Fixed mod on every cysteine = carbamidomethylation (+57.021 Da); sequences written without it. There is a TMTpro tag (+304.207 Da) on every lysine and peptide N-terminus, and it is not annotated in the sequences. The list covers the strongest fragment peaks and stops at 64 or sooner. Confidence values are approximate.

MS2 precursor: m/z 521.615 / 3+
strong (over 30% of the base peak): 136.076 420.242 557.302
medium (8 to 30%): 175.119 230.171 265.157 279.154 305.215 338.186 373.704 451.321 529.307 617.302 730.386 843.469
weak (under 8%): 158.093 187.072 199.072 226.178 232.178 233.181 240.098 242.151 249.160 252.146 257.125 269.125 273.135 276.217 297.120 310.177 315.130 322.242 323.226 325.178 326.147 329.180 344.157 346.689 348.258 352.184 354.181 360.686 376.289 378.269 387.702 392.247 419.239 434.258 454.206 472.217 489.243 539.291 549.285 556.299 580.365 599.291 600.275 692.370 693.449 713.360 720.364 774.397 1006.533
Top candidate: DHYILQQGER, 99%
Modified residues: only the fixed ones
Elemental formula: C62[13C]7H108N18[15N]2O21
Matched intensity: 71%
Bonds covered: 7 of 9
Observed mass: 1561.823 Da
Peaks accounted for:
  175.119 y1
  489.243 y4
  617.302 y5
  730.386 y6
  843.469 y7
  1006.533 y8
  420.242 b1
  557.302 b2
  279.154 b2++
  720.364 b3
  360.686 b3++
  158.093 y1-NH3
  344.157 y3-NH3
  472.217 y4-NH3
  599.291 y5-H2O
  600.275 y5-NH3
  713.360 y6-NH3
  539.291 b2-H2O
  392.247 a1
  529.307 a2
  692.370 a3
  187.072 internal-GE
  242.151 internal-LQ
  257.125 internal-QQ
  297.120 internal-QGE-H2O
  315.130 internal-QGE
  136.076 imm. Y
  305.215 cleaved tag

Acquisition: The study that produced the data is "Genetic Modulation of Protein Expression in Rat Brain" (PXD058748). The biological source of the sample is Rattus norvegicus. Recorded for this sample: material: whole brain. The protein sample was treated with trypsin for digestion. How were the spectra acquired? On Orbitrap Fusion, using HCD.